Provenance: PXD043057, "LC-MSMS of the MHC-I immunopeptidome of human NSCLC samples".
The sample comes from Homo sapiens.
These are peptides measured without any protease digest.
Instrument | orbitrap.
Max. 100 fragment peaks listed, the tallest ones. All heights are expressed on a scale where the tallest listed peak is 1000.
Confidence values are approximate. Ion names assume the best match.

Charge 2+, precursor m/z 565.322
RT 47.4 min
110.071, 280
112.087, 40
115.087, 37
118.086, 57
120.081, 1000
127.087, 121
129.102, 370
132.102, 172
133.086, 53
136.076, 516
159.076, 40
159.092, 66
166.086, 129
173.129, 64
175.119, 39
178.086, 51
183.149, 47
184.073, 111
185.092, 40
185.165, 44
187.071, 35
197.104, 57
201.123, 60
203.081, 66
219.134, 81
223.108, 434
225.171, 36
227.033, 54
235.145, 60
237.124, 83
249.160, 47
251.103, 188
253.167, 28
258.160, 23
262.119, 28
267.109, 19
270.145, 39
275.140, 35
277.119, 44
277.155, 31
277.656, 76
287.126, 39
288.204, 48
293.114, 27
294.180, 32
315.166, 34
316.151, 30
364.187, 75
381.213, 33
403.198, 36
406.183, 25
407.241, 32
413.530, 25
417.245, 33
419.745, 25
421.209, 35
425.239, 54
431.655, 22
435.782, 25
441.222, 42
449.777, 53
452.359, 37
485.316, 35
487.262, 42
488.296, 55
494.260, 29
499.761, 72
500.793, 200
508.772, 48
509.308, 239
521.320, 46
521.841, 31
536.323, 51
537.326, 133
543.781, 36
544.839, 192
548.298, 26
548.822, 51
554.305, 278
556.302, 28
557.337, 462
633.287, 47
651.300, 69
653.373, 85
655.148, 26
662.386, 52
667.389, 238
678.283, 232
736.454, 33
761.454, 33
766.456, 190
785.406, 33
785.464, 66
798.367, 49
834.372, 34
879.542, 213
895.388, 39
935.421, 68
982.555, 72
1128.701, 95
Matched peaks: 132.102 y1 | 288.204 y2 | 417.245 y3 | 554.305 y4 | 277.656 y4^2+ | 667.389 y5 | 766.456 y6 | 879.542 y7 | 251.103 b2 | 364.187 b3 | 223.108 a2 | 110.071 imm(H) | 112.087 imm(R-NH3) | 136.076 imm(Y)
Candidates, best first: {"SYLVIHERI": "99%"}
Theoretical neutral mass: 1128.6291 Da; Explained intensity: 30%; Bonds covered: 7 of 8; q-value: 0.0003; Protein match: Zinc finger protein 607 (ZNF607, Q96SK3); Residues: 462-470